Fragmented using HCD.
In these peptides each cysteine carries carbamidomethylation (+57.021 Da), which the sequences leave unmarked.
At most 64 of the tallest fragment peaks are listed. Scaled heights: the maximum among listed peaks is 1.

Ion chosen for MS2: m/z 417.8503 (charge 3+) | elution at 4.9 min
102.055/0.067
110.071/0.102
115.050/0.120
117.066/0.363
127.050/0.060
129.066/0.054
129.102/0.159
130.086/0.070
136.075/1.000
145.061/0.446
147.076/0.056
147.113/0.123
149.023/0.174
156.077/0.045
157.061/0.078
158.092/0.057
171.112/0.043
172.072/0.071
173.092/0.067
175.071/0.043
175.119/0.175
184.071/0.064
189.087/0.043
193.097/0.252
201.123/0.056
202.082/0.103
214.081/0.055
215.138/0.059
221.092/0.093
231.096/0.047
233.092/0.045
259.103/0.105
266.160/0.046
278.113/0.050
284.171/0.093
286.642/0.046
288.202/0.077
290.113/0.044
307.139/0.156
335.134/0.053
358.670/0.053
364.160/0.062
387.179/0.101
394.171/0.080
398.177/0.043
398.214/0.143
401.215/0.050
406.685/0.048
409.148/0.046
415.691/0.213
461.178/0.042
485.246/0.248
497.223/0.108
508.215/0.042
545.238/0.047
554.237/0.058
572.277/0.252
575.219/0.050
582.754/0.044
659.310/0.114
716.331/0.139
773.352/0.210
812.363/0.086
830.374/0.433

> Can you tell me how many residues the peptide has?
Residues: 15.

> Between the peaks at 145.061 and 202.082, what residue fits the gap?
Here the gap is 57.021, a match for glycine (G) with its residue mass of 57.021.

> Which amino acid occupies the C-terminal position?
Lysine, i.e. K.

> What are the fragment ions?
immonium H = 110.071, internal-GG = 115.050, a2 = 117.066, b2-H2O = 127.050, y1-H2O = 129.102, y1-NH3 = 130.086, immonium Y = 136.075, b2 = 145.061, internal-SS-CO = 147.076, y1 = 147.113, internal-SS-H2O = 157.061, internal-GGG = 172.072, internal-SS = 175.071, b3-H2O = 184.071, internal-GY-CO = 193.097, b3 = 202.082, internal-GY = 221.092, b4 = 259.103, y2-H2O = 266.160, internal-GGY = 278.113, y2 = 284.171, y6^2 = 286.642, internal-GGGY = 335.134, y8^2 = 358.670, y9^2 = 387.179, y4 = 398.214, y10-H2O^2 = 406.685, y10^2 = 415.691, b6-H2O = 461.178, y5 = 485.246, y11^2 = 497.223, y13-H2O^2 = 545.238, y6 = 572.277, b8-H2O = 575.219, y14^2 = 582.754, y7 = 659.310, y8 = 716.331, y9 = 773.352, y10-H2O = 812.363, y10 = 830.374

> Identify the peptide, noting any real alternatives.
SGGGYGGGSSSGGHK
Posterior probability: 99%

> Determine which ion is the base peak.
You are looking at immonium Y at m/z 136.075, which corresponds to the immonium ion of tyrosine.

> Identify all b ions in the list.
b2, b3 and b4.